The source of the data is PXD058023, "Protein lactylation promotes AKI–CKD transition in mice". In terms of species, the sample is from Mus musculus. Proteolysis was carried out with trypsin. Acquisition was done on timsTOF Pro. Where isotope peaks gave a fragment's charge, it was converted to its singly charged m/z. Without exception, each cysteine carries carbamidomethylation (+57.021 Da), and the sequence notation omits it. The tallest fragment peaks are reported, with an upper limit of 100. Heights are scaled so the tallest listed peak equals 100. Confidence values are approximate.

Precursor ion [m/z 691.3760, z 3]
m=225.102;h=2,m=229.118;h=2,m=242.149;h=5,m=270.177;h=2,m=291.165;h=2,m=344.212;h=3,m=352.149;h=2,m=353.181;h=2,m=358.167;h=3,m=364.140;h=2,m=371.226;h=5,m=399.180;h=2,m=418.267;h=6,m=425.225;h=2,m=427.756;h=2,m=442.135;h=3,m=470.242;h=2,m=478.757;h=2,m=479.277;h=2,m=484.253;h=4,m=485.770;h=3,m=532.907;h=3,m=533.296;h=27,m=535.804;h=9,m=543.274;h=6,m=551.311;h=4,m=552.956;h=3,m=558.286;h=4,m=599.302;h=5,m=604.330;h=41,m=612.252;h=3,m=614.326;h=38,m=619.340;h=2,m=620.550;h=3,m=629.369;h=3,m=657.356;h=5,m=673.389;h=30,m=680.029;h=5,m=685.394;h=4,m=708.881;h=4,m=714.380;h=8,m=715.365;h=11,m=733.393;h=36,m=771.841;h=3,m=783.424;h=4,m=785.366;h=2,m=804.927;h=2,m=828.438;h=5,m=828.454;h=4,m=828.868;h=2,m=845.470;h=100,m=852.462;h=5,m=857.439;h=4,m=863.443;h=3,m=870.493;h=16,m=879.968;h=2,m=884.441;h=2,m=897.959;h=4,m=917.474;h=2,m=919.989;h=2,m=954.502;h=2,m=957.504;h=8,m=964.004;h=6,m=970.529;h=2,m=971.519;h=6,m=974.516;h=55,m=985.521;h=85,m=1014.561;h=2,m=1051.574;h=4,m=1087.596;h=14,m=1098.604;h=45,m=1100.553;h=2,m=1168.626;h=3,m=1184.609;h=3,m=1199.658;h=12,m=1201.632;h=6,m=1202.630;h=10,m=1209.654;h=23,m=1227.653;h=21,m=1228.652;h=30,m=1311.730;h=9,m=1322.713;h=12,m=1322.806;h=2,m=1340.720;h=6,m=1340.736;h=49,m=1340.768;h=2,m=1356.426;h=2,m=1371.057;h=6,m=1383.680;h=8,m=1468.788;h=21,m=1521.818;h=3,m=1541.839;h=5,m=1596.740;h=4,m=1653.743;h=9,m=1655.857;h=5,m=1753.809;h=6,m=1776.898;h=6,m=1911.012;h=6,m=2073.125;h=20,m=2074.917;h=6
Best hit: KLEGDLK(+86.04)DLELQADSAIK (very likely)
PTMs: hydroxyisobutyrylation on K7 | Elemental formula: C90H154N22O33 | Precursor error: +0.6 ppm | Intensity explained: 68% | Bonds covered: 11 of 17 | Protein match: Myosin-11 (Myh11, O08638) | Organism: Mus musculus | Neutral mass: 2071.106 Da
Assignments: internal DL 229.12, internal LQ 242.15, b3 371.23, y4 418.27, y9-18^2 478.76, b8-18^2 484.25, y5 533.30, b5 543.27, y6 604.33, b10^2 614.33, y12^2 708.88, y7-18 714.38, y7-17 715.37, y8-17 828.45, y8 845.47, b7 870.49, b16-18^2 897.96, b17-18^2 954.50, y9-17 957.50, y17-17^2 964.00, y9 974.52, b8 985.52, y10 1087.60, b9 1098.60, y11-18 1184.61, a10 1199.66, y11 1202.63, b10-18 1209.65, b10 1227.65, b10+i 1228.65, b11-18 1322.71, b11 1340.74, b12 1468.79, b13-18 1521.82